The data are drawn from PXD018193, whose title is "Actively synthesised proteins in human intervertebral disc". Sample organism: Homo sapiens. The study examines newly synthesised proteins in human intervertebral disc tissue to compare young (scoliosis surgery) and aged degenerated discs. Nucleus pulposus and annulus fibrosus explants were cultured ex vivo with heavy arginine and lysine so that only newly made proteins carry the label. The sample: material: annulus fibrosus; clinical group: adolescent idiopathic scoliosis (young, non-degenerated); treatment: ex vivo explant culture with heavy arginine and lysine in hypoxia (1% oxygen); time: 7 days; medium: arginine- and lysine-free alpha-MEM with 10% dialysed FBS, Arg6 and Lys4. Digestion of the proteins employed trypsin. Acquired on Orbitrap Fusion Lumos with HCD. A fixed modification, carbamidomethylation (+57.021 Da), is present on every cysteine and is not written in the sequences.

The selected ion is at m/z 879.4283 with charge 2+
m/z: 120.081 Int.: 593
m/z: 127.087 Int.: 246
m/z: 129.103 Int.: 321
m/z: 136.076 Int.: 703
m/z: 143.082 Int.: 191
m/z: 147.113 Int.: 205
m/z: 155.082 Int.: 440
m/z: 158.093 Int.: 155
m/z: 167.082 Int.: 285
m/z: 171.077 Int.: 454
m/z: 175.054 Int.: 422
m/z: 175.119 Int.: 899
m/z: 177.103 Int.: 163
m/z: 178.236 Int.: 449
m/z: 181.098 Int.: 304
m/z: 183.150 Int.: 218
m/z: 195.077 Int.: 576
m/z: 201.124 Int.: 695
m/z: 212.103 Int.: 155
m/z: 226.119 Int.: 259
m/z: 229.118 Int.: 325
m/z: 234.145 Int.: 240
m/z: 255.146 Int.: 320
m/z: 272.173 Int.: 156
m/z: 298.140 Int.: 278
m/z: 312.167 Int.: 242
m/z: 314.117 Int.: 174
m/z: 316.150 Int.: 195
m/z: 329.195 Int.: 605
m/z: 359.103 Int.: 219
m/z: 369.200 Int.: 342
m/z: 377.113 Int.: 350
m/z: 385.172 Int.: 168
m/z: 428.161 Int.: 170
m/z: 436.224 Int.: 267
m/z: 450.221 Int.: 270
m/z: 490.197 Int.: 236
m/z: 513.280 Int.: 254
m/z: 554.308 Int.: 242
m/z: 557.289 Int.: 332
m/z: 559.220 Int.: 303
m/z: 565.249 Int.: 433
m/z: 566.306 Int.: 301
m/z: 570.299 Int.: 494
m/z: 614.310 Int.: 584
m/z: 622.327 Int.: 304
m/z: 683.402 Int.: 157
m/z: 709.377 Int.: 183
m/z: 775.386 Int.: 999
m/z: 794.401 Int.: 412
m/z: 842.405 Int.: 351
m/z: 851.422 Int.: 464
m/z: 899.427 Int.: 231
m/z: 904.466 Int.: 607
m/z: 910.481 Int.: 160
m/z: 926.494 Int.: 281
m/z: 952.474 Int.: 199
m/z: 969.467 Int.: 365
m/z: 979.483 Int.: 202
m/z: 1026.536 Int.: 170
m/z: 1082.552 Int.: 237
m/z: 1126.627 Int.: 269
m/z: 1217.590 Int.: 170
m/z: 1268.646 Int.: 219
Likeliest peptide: [Carbamyl]-MSDLSVIGHPIDSESK
Confidence: strong, 90%
Modified residues: carbamylation on the N-terminus | Calculated monoisotopic mass: 1756.8302 Da | Precursor error: +6.8 ppm | Source protein: Versican core protein (VCAN, P13611) | Position in protein: 1337-1352 | Protein's organism: Homo sapiens | Neutral mass: 1756.842 Da | Order not shown by the fragments: S2-D3, S5-V6, G8-H9, P10-I11, S13-E14
Fragment ions: 147.113 (y1 +K) | 234.145 (y2 +S) | 450.221 (y4 +SE) | 565.249 (y5 +D) | 775.386 (y7 +PI) | 969.467 (y9 +GH) | 1082.552 (y10 +I) | 1268.646 (y12 +SV) | 175.054 (b1 +[Carbamyl]-M) | 377.113 (b3 +SD) | 490.197 (b4 +L) | 129.103 (y1-H2O) | 359.103 (b3-H2O) | 559.220 (b5-H2O) | 298.140 (int SDL-H2O) | 316.150 (int SDL)